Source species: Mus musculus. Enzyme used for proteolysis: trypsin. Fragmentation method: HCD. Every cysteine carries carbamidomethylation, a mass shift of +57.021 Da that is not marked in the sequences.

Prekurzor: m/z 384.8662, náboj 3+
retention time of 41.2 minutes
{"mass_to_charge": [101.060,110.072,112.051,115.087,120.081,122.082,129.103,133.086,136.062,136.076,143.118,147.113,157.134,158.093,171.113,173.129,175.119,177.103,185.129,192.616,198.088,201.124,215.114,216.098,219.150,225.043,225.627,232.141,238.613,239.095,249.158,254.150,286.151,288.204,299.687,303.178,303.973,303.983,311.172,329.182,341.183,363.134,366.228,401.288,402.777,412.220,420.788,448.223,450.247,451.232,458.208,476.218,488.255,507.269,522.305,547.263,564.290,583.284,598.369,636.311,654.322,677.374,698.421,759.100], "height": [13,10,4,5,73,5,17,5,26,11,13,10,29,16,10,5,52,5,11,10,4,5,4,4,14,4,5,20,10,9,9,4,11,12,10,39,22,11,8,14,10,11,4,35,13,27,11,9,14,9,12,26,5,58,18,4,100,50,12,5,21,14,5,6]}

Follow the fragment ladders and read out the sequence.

Precursor m/z 384.8662 at 3+ works out to 1151.577 Da neutral mass.

In the y series, reading runs from the C-terminus and begins at water plus a proton (19.018):
y1 175.119: +156.101 = R
y2 232.141: +57.022 = G
y3 303.178: +71.037 = A
y4 450.247: +147.069 = F
y5 507.269: +57.022 = G
y6 564.290: +57.021 = G
y7 677.374: +113.084 = L/I
What is left from the last y ion to MH+: 475.21 = unidentified residues

Starting from a proton (1.007), the b series reads from the N-terminus:
b2 171.113: +170.106 = tentatively A + V, or G + L/I, order unknown
b4 329.182: +158.069 = tentatively A + S, or G + T, order unknown
b5 476.218: +147.036 = M(+15.99)

Combined: <170.106><158.069>M(+15.99)LGGFAGR. These steps give only the mass of each gap. Leu and Ile weigh the same, so both are written L.

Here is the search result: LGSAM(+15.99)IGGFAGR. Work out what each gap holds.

170.106 = LG (calculated 170.106)
158.069 = SA (calculated 158.069)
Calculated mass 1151.576 Da; observed 1151.577 Da.

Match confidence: 99%
Peak annotations:
- y1, 175.119
- y2, 232.141
- y3, 303.178
- y4, 450.247
- y4^2+, 225.627
- y5, 507.269
- y6, 564.290
- y7, 677.374
- y9^2+, 448.223
- b2, 171.113
- b4, 329.182
- b5, 476.218
- y1-17, 158.093
- y2-17, 215.114
- y3-17, 286.151
- y6-17, 547.263
- b4-18, 311.172
- b5-64, 412.220
- b5-18, 458.208
- a2, 143.118
- GSA-18 internal, 198.088
- GSA internal, 216.098
- GSAM(+15.99) internal, 363.134
- F immonium, 120.081